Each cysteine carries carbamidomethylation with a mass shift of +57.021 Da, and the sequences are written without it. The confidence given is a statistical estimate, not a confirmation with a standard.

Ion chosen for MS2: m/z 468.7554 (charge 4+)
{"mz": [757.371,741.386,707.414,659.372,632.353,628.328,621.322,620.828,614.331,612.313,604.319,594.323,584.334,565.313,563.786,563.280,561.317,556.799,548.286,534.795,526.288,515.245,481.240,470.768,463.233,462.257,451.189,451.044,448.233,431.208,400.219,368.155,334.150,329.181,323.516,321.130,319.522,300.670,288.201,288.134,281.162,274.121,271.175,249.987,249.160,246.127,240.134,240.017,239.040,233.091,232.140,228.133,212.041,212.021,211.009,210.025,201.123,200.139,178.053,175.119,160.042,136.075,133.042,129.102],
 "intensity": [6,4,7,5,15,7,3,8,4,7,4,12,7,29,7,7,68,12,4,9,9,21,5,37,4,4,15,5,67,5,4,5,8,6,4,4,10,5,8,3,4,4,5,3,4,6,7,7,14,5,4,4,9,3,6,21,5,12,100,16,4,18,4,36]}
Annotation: y1 +R at 175.119, y2 +L at 288.201, y3 +C at 448.233, y4 +L at 561.317, y4 2+ at 281.162, y5 +A at 632.353, b2 +AK at 200.139, b3 +E at 329.181, b4 +A at 400.219, b5 +D at 515.245, b6 +I at 628.328, b7 +E at 757.371, b10 2+ +KLN at 556.799, b11 2+ +Q at 620.828, y2-NH3 at 271.175, y3-NH3 at 431.208, y10-NH3 2+ at 614.331, b10-NH3 2+ at 548.286, b11-NH3 2+ at 612.313, C(cam) immonium at 133.042
Sequence: AKEADIEKLNQALCLR
Estimated probability: 0.99
Modifications: only the fixed ones | Calculated mass: 1870.9935 Da | Precursor mass error: -0.5 ppm | Explained intensity: 37% | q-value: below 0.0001 | Protein: Sperm-associated antigen 5 (SPAG5, Q96R06) | Residues: 1022-1037 | Stretches of unproven order: A1-K2, K8-N10

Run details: Species listed for the study: Homo sapiens and Mus musculus. Proteins were cut into peptides with trypsin. Mass spectrometer: Q Exactive.